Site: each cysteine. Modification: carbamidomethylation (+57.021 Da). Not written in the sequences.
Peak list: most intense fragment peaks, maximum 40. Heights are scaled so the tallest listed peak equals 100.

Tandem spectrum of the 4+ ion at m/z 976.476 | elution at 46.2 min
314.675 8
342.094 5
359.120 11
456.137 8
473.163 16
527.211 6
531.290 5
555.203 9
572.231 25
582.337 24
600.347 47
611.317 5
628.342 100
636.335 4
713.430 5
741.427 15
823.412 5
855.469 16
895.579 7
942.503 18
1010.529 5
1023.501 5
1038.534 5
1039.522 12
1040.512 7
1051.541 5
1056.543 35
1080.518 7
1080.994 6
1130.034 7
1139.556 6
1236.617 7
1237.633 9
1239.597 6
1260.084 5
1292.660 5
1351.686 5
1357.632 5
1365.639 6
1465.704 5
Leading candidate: DNENVINEFSSELEKHQLYIDETVNSNIPT[Formyl]NLR
ID confidence: less likely, 35%
Also possible: none
Neutral mass: 3901.875 Da
Peak identities:
y5^2+	314.675
b3-17	342.094
b3	359.120
b4-17	456.137
b4	473.163
y4	531.290
b5-17	555.203
b5	572.231
y5-17	611.317
y5	628.342
y6	741.427
y7	855.469
y8	942.503
y9-18	1038.534
y9-17	1039.522
y9	1056.543
b23-18^2+	1365.639

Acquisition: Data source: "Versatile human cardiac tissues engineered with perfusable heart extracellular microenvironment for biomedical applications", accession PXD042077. Species of origin: Sus scrofa domesticus. Decellularized porcine heart extracellular matrix (HEM) hydrogel, used as a scaffold for engineered human cardiac tissues, was profiled by bottom-up proteomics. The design tests reproducibility across production batches from one donor (A#1–A#3) and across different donor hearts (A, B, C). Recorded for this sample: material: decellularized heart extracellular matrix hydrogel. Digested with trypsin. MS instrument: Q Exactive HF | fragmentation: HCD.